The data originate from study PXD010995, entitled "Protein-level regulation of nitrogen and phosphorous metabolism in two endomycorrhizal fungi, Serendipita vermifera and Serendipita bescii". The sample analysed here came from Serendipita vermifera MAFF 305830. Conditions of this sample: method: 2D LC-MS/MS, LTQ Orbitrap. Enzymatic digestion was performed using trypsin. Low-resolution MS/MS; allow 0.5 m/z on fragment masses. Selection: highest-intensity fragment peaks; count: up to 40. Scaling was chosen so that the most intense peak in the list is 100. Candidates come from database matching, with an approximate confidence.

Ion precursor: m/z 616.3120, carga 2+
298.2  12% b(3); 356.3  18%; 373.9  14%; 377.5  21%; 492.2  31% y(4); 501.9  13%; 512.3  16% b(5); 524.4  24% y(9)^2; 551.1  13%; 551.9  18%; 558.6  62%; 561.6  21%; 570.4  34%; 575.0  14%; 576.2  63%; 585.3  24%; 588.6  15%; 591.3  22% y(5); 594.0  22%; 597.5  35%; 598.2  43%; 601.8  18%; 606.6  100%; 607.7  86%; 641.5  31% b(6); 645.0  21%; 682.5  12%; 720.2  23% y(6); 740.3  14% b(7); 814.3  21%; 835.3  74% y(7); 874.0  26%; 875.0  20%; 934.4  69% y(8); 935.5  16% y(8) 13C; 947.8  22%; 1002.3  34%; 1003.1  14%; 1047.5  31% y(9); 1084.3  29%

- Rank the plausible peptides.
  ALIVDEVDDSR (confidence 0.99)

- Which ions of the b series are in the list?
  b3, b5, b6 and b7.